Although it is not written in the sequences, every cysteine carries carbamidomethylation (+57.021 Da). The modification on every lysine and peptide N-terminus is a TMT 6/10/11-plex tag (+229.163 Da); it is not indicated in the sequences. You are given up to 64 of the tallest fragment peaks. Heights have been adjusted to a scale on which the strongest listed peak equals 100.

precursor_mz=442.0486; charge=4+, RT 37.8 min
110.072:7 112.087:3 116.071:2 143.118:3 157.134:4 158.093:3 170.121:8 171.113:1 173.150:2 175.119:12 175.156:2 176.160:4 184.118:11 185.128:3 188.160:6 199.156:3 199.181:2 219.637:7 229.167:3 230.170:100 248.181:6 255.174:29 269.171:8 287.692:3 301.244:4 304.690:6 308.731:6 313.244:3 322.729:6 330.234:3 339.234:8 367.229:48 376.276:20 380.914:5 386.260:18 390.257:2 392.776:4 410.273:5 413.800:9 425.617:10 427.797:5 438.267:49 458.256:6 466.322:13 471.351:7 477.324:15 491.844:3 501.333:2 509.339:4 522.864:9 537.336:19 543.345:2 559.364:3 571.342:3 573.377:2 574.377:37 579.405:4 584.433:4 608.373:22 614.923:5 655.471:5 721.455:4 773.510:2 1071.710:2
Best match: HAVALLKPTK [99%]
Modified residues: only the fixed ones; Calculated mass: 1764.1594 Da; Error: +3.3 ppm; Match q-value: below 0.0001; From protein: Ubiquinone biosynthesis monooxygenase COQ6, mitochondrial (Coq6, Q8R1S0); Neutral mass: 1764.165 Da; Residues whose order the peaks leave open: none
Ion assignments: 376.276: y1, 477.324: y2, 574.377: y3, 287.692: y3++, 466.322: y4++, 522.864: y5++, 579.405: y6++, 614.923: y7++, 367.229: b1, 184.118: b1++, 438.267: b2, 219.637: b2++, 537.336: b3, 269.171: b3++, 608.373: b4, 304.690: b4++, 721.455: b5, 339.234: a1, 410.273: a2, 509.339: a3, 143.118: AV-CO internal, 157.134: AL-CO internal, 171.113: AV internal, 185.128: AL internal, 471.351: LK internal, 584.433: LLK internal, 655.471: ALLK internal, 110.072: immonium H, 230.170: intact tag

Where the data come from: This one is from Mus musculus. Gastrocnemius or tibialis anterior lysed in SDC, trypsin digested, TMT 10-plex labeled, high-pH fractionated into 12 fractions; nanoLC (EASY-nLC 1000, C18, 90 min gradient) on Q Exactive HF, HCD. The sample: material: skeletal muscle. The proteins had been digested by trypsin. Instrument: Q Exactive HF.